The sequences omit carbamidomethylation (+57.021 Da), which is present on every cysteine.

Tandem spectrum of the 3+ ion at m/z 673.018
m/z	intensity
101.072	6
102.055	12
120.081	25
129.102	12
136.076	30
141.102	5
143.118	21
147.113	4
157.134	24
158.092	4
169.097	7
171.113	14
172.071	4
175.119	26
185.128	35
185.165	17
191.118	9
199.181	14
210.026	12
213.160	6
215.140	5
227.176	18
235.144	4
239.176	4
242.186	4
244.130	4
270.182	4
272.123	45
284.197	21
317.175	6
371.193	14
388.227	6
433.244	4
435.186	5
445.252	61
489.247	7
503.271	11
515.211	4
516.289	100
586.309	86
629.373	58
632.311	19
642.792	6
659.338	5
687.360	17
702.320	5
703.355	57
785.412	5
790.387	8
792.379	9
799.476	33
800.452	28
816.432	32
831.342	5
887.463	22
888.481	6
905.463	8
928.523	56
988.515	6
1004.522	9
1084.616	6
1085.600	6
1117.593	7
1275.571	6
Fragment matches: 102.055 imm E; 136.076 imm Y; 143.118 internal-GI-CO; 157.134 internal-IA-CO; 158.092 y1-NH3; 171.113 internal-GI; 172.071 internal-GN; 175.119 y1; 185.128 internal-IA; 199.181 internal-LI-CO; 227.176 internal-LI; 244.130 a3; 272.123 b3; 284.197 internal-GLI; 371.193 b4; 388.227 y3; 433.244 internal-VYGI; 445.252 y4; 516.289 y5; 629.373 y6; 799.476 y8; 928.523 y9; 1084.616 y11; 1275.571 b13
Call: GDVVYGINDGVEGLIAGNVR
Confidence: 99%
Not ruled out: none
Cleavages seen: 11 of 19; Neutral mass: 2016.032 Da

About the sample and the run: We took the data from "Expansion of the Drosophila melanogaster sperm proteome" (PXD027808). The biological material was derived from Drosophila melanogaster. Conditions of this sample: strain: w1118; material: sperm from seminal vesicles; time: 7 days old; medium: cornmeal medium. Enzyme used for proteolysis: trypsin. Spectra from Q Exactive.